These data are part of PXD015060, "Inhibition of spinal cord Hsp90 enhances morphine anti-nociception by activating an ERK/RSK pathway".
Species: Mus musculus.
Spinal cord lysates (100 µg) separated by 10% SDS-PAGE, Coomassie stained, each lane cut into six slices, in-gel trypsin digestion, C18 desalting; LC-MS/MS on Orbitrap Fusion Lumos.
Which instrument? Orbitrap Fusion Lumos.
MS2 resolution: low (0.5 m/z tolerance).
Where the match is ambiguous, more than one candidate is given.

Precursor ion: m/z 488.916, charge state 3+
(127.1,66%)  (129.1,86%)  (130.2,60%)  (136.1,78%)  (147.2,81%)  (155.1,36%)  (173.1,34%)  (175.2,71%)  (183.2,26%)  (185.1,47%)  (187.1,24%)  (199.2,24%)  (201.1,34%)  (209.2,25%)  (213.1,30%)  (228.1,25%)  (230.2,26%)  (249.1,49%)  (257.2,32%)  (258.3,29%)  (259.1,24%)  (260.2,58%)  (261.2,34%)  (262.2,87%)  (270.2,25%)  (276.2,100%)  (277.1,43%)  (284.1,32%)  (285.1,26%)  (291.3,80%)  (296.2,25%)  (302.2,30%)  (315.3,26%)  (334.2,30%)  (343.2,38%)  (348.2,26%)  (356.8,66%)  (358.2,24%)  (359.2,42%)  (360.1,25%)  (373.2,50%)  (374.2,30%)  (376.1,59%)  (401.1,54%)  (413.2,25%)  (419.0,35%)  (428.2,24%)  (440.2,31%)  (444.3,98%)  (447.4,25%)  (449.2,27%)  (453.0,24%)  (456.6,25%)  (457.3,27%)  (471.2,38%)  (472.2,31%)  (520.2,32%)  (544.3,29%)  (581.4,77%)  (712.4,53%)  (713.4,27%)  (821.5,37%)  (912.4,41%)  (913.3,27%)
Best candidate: M[Oxidation]EYLSLMHAVVR (99%)
Calculated mass: 1463.7265 Da
Share of listed intensity explained: 28%
From protein: NCK-interacting protein with SH3 domain (Nckipsd, Q9ESJ4)
Protein positions: 650-661
Species: Mus musculus
Residues the ladder does not order: M1-Y3, L4-S5
Peak labels:
(127.1,66%)[?]  (129.1,86%)[?]  (130.2,60%)[?]  (136.1,78%)[Imm-Y]  (147.2,81%)[?]  (155.1,36%)[?]  (173.1,34%)[?]  (175.2,71%)[y1+]  (183.2,26%)[?]  (185.1,47%)[?]  (187.1,24%)[y3++]  (199.2,24%)[?]  (201.1,34%)[?]  (209.2,25%)[?]  (213.1,30%)[?]  (228.1,25%)[?]  (230.2,26%)[?]  (249.1,49%)[a2+]  (257.2,32%)[?]  (258.3,29%)[?]  (259.1,24%)[?]  (260.2,58%)[?]  (261.2,34%)[?]  (262.2,87%)[?]  (270.2,25%)[?]  (276.2,100%)[y7+++]  (277.1,43%)[?]  (284.1,32%)[?]  (285.1,26%)[?]  (291.3,80%)[?]  (296.2,25%)[?]  (302.2,30%)[?]  (315.3,26%)[?]  (334.2,30%)[?]  (343.2,38%)[?]  (348.2,26%)[?]  (356.8,66%)[y6++]  (358.2,24%)[?]  (359.2,42%)[?]  (360.1,25%)[?]  (373.2,50%)[y3+]  (374.2,30%)[?]  (376.1,59%)[?]  (401.1,54%)[?]  (413.2,25%)[y7++]  (419.0,35%)[?]  (428.2,24%)[?]  (440.2,31%)[b3+]  (444.3,98%)[y4+]  (447.4,25%)[?]  (449.2,27%)[?]  (453.0,24%)[?]  (456.6,25%)[?]  (457.3,27%)[?]  (471.2,38%)[?]  (472.2,31%)[?]  (520.2,32%)[?]  (544.3,29%)[?]  (581.4,77%)[y5+]  (712.4,53%)[y6+]  (713.4,27%)[y6+ iso1]  (821.5,37%)[?]  (912.4,41%)[?]  (913.3,27%)[?]